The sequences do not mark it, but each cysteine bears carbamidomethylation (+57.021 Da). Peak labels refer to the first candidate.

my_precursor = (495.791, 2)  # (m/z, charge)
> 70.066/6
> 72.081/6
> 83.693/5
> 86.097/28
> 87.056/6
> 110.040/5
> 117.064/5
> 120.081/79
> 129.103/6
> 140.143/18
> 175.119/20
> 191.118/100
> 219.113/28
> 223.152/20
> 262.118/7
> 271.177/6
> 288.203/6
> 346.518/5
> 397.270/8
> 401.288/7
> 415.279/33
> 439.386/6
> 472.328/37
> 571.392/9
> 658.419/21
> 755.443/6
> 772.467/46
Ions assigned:
y1 +R	175.119
y2 +I	288.203
y3 +L	401.288
y4 +A	472.328
y5 +V	571.392
y6 +S	658.419
y7 +N	772.467
b2 +AF	219.113
y2-NH3	271.177
y7-NH3	755.443
a2	191.118
int FN	262.118
imm V	72.081
imm L/I	86.097
imm N	87.056
imm F	120.081
Call: AFNSVALIR
How sure: 0.99
Molecular formula: C45H75N13O12 | Calculated monoisotopic mass: 989.5658 Da | Explained intensity: 78% | Bond coverage: 7 of 8 | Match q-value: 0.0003 | Order not shown by the fragments: A1-F2

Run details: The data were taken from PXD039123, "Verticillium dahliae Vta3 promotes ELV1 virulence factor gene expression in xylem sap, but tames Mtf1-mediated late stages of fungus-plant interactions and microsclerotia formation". The sample comes from Verticillium dahliae JR2. Mycelium grown 5 days in potato dextrose medium; protein extraction, GFP-Trap agarose pull-down, chloroform-methanol extraction, trypsin digest with RapiGest, StageTip cleanup; nanoLC-MS/MS on Q Exactive HF (HCD), MaxQuant/Perseus label-free analysis. Sample conditions: strain: JR2; material: mycelium; medium: potato dextrose medium; time: 5 days growth; extract: GFP-Trap pull-down eluate. Cleaved with trypsin. The data come from Q Exactive HF. Fragment m/z values are singly charged equivalents where a charge could be assigned, and as recorded otherwise.